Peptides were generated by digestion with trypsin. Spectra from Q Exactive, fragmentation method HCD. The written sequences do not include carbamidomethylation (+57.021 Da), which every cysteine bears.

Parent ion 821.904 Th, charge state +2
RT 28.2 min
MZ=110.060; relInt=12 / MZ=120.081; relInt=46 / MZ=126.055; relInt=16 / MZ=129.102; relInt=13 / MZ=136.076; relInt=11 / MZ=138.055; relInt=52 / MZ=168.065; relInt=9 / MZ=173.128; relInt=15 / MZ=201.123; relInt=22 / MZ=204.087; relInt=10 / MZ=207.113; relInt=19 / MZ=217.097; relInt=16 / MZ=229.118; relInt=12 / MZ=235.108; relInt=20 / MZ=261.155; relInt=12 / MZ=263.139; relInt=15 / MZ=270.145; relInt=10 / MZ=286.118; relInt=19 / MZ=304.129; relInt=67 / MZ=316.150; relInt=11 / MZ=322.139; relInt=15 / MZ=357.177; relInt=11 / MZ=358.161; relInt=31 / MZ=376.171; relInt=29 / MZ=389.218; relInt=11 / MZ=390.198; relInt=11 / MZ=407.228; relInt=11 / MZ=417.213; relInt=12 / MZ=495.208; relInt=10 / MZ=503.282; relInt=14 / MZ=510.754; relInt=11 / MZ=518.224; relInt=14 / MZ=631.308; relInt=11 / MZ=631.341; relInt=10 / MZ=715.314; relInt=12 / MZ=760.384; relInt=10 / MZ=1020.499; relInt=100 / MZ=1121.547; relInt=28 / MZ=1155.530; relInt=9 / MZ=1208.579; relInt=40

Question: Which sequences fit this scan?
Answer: FSSLSTPYEQIENK
Assignment confidence: high

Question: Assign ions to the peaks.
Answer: 120.081: imm F | 129.102: y1-H2O | 136.076: imm Y | 173.128: int. SL-CO | 201.123: int. SL | 207.113: a2 | 217.097: b2-H2O | 235.108: b2 | 261.155: y2 | 304.129: b3-H2O | 322.139: b3 | 357.177: int. IEN | 390.198: y3 | 417.213: b4-H2O | 503.282: y4 | 510.754: y8²⁺ | 518.224: int. PYEQ | 631.308: int. PYEQI | 631.341: y5 | 760.384: y6 | 1020.499: y8 | 1121.547: y9 | 1208.579: y10